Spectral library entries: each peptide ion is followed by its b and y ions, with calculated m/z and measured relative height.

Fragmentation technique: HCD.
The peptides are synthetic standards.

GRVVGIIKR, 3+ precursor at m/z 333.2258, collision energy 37
175.119  100 y1
214.130  13 b2
303.214  19 y2
313.198  8 b3
416.298  20 y3
469.288  17 b5

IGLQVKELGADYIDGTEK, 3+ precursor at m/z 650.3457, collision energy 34
147.113  21 y1
171.113  44 b2
276.155  16 y2
284.197  10 b3
331.671  2 y6++
377.203  11 y3
384.734  2 b7++
412.255  17 b4
413.203  3 y7++
434.225  82 y4
511.324  10 b5
549.251  100 y5
562.819  8 b11++
639.419  3 b6
662.336  72 y6
719.857  18 y13++
768.461  29 b7
825.399  55 y7
833.420  3 y15++
881.545  7 b8
889.962  4 y16++
918.473  17 y17++
938.567  5 b9
940.426  38 y8
1009.604  2 b10
1011.463  13 y9
1068.484  42 y10
1124.631  13 b11
1181.568  20 y11
1287.694  3 b12
1310.611  18 y12
1438.706  9 y13
1537.774  2 y14

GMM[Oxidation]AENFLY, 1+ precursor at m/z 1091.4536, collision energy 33
189.069  18 b2
295.165  15 y2
336.105  100 b3
407.142  51 b4
536.184  42 b5
650.227  12 b6
797.296  47 b7
910.380  12 b8

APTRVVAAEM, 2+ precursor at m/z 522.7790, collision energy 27
150.058  62 y1
169.097  3 b2
279.101  16 y2
312.695  6 b6++
348.214  12 b7++
350.138  5 y3
383.732  13 b8++
421.175  5 y4
426.246  3 b4
448.253  21 b9++
487.260  6 y9++
525.314  5 b5
624.383  39 b6
695.420  51 b7
766.457  90 b8
876.461  8 y8
895.500  100 b9

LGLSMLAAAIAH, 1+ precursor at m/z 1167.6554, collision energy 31
156.077  38 y1
227.114  47 y2
340.198  23 y3
411.235  37 y4
482.272  45 y5
502.269  28 b5
553.309  22 y6
666.393  21 y7
686.391  29 b7
757.428  56 b8
828.465  100 b9
941.549  27 b10

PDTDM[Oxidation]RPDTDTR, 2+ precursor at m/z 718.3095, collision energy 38
175.119  8 y1
213.087  4 b2
276.167  100 y2
314.135  2 b3
391.194  1 y3
429.162  3 b4
430.715  1 y7++
492.241  9 y4
504.232  4 y8++
612.270  4 y10++
704.321  10 y6
732.298  4 b6
1160.452  5 b10

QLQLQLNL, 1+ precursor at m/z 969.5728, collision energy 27
242.150  56 b2
246.145  7 y2
359.229  9 y3
370.208  100 b3
483.293  63 b4
487.287  16 y4
600.372  11 y5
611.351  46 b5
724.435  28 b6
728.430  7 y6
838.478  12 b7